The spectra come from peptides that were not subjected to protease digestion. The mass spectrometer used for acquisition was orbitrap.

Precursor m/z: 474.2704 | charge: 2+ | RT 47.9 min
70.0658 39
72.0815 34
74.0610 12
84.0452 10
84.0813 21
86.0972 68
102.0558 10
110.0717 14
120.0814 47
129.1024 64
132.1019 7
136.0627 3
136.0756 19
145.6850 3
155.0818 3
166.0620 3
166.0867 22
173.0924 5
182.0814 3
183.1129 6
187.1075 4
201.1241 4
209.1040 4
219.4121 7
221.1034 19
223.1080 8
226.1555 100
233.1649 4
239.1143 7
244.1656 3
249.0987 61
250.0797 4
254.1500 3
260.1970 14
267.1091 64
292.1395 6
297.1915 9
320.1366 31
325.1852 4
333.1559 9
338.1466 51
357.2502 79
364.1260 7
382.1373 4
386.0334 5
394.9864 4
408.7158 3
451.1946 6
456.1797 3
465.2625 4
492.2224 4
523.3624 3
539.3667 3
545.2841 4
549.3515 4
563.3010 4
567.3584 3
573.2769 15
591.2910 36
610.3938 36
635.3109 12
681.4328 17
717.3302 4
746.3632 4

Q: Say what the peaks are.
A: {"70.0658": "Imm-P", "72.0815": "Imm-V", "84.0452": "Imm-E-18", "84.0813": "Imm-K-17", "86.0972": "Imm-L/I", "102.0558": "a1", "110.0717": "Imm-H", "132.1019": "y1", "155.0818": "int. PG", "209.1040": "int. HA", "226.1555": "int. PK", "239.1143": "a2", "249.0987": "b2-18", "254.1500": "int. PGV", "260.1970": "y2", "267.1091": "b2", "297.1915": "y6-17^2", "320.1366": "b3-18", "325.1852": "int. APGV", "338.1466": "b3", "357.2502": "y3", "465.2625": "precursor-18^2", "492.2224": "b5", "573.2769": "b6-18", "591.2910": "b6", "610.3938": "y6", "681.4328": "y7"}

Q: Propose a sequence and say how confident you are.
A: EHAPGVPKI (99%)

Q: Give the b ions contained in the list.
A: b2, b3, b5 and b6.

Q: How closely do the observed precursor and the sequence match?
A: The m/z calculates to 474.2691, so the error is +2.8 ppm.

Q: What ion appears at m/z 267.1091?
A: The peak at m/z 267.1091 comes from b2, that is, the first 2 residues (EH), charge 1+.